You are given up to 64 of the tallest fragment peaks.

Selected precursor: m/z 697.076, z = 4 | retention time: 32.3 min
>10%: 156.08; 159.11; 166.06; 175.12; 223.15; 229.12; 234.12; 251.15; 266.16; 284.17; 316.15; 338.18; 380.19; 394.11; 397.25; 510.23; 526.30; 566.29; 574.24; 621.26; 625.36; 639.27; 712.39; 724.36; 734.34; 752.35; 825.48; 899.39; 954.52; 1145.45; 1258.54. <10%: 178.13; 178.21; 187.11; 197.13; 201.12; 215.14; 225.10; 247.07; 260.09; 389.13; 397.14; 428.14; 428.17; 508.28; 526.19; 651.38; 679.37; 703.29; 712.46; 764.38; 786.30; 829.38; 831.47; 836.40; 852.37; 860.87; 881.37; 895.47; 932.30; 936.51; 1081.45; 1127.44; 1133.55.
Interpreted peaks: 159.11 int. SV-CO, 187.11 int. SV, 201.12 int. LS, 223.15 a2, 225.10 int. HS, 229.12 int. DL, 247.07 int. MD, 251.15 b2, 260.09 int. SGD, 266.16 y2-H2O, 284.17 y2, 316.15 int. SVE, 338.18 b3, 380.19 int. EIH, 389.13 int. SGDE, 394.11 int. M(+15.99)MD, 397.14 int. HSGD, 397.25 y3, 508.28 y4-H2O, 510.23 b5, 526.30 y4, 621.26 b6-H2O, 625.36 y5, 639.27 b6, 712.39 y6, 724.36 a7, 734.34 b7-H2O, 752.35 b7, 764.38 y13²⁺, 825.48 y7, 852.37 b15²⁺, 881.37 b8-H2O, 899.39 b8, 936.51 y8-H2O, 954.52 y8, 1081.45 b10-CH4SO, 1127.44 b10-H2O, 1145.45 b10, 1258.54 b11
Proposed sequence: IHSGDEIM(+15.99)MDLKDDSQELSVEIHK (good); IHSGDEIMM(+15.99)DLKDDSQELSVEIHK (speculative)
Modified residues: oxidation on M8; Matched intensity: 77%; Bonds covered: 16 of 23; From protein: ATPase AAA-2 domain protein (Fjoh_2583, A5FGR7); Position in protein: 818-841; Taxon: Flavobacterium johnsoniae; Residues the ladder does not order: I1-H2, G4-D5, M9-D10, K12-S15, H23-K24

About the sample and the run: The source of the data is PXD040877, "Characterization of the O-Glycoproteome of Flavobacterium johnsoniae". The sample was prepared from Flavobacterium johnsoniae UW101. Conditions of this sample: strain: UW101; material: soluble fraction; extract: SDS-PAGE gel bands, trypsin digest. Enzymatic digestion was performed using trypsin. Measured on Orbitrap Fusion Lumos.